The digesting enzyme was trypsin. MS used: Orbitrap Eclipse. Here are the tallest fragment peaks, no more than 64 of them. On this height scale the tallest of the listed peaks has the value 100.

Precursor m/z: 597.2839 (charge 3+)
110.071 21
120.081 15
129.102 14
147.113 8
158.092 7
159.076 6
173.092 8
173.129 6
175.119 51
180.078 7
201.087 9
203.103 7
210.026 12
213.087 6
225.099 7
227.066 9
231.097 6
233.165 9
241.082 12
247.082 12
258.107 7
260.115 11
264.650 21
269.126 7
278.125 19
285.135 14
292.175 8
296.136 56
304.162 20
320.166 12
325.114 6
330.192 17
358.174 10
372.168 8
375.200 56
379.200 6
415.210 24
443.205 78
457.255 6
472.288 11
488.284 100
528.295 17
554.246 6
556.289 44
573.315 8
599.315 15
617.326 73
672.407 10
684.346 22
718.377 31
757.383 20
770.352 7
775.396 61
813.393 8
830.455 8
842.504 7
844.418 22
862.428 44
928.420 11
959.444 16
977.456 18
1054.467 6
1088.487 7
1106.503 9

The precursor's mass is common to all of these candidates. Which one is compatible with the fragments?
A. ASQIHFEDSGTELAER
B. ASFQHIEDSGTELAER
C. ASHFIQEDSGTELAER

C, namely ASHFIQEDSGTELAER. b and y ions with a match: 14 for A, 14 for B and 17 for C.

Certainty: firm, 99%
Fragment matches: y1+ at 175.119, y2+ at 304.162, y3+ at 375.200, y4+ at 488.284, y5+ at 617.326, y6+ at 718.377, y7+ at 775.396, y8+ at 862.428, y9+ at 977.456, y10+ at 1106.503, b2+ at 159.076, b3+ at 296.136, b4+ at 443.205, b5+ at 556.289, b6+ at 684.346, b7+ at 813.393, b8+ at 928.420, y1-NH3+ at 158.092, y3-NH3+ at 358.174, y5-H2O+ at 599.315, y7-H2O+ at 757.383, y7-H2O++ at 379.200, y8-H2O+ at 844.418, y9-H2O+ at 959.444, y10-H2O+ at 1088.487, b3-H2O+ at 278.125, b10-H2O+ at 1054.467, a4+ at 415.210, a5+ at 528.295, int AE-CO at 173.092, int AE at 201.087, int TE-CO at 203.103, int TE-H2O at 213.087, int SH at 225.099, int TE at 231.097, int QE at 258.107, int HF at 285.135, int SHF at 372.168, imm. H at 110.071, imm. F at 120.081